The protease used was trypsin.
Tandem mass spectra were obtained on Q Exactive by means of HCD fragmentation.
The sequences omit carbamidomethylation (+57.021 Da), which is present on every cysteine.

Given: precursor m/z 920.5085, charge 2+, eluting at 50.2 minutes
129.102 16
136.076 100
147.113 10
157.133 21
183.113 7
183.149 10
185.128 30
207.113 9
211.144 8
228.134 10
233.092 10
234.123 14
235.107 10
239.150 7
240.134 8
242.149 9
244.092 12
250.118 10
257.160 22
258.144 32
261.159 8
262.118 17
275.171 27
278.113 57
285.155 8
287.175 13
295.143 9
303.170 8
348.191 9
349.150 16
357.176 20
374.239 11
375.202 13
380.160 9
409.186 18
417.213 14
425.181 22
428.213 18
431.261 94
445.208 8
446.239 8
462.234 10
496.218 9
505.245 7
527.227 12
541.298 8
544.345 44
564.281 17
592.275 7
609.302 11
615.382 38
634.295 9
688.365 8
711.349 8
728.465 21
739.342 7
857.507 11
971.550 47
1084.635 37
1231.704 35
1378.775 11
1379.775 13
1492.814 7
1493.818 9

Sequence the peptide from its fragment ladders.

In neutral form, the 2+ precursor at m/z 920.5085 has a mass of 1839.002 Da.

y ladder from the C-terminus, baseline water + proton = 19.018:
y1 147.113: +128.095 = K
y2 275.171: +128.058 = Q
y3 374.239: +99.068 = V
y4 431.261: +57.022 = G
y5 544.345: +113.084 = L/I
y6 615.382: +71.037 = A
y7 728.465: +113.083 = L/I
y8 857.507: +129.042 = maybe E
y9 971.550: +114.043 = N
y10 1084.635: +113.085 = L/I
y11 1231.704: +147.069 = F
y12 1378.775: +147.071 = F
y13 1492.814: +114.039 = N
Step from the final y ion to the whole peptide (MH+): 347.20 = an unread stretch

Reading from the N-terminal end, the b series starts at a proton (1.007):
b2 185.128: +184.121 = a gap that could be A + L/I
b3 348.191: +163.063 = Y
b4 462.234: +114.043 = N
b5 609.302: +147.068 = F

From these steps alone: [gap 184.121]YNFFLN[gap 129.042]LALGVQK. I and L are not distinguished.

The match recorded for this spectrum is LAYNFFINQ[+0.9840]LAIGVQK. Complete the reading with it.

- LA: calculated 184.121, observed 184.121
- Q[+0.9840]: calculated 129.043, observed 129.042
Peptide mass: 1838.993 Da (calculated).

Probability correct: 95%
Assignments:
mz,ion
136.076,imm(Y)
431.261,y4
278.113,int(YN)
971.550,y9
544.345,y5
615.382,y6
1084.635,y10
1231.704,y11
258.144,y2-NH3
185.128,b2
275.171,y2
425.181,int(YNF)
257.160,y2-H2O
157.133,a2
728.465,y7
357.176,int(INQ[+0.9840])
428.213,int(NQ[+0.9840]LA)
409.186,int(NFF)
262.118,int(NF)
129.102,y1-H2O
349.150,int(AYN)
234.123,int(NF-CO)
1379.775,y12 M+1
375.202,int(FIN)
244.092,int(NQ[+0.9840])
609.302,b5
857.507,y8
374.239,y3
1378.775,y12
147.113,y1
235.107,int(AY)
250.118,int(YN-CO)
228.134,int(IN)
462.234,b4
207.113,int(AY-CO)
348.191,b3
1493.818,y13 M+1
295.143,int(FF)
242.149,int(AIG)
496.218,int(AYNF)
285.155,int(GVQ)
445.208,b4-NH3
261.159,int(FI)
739.342,b6-NH3
1492.814,y13
592.275,b5-NH3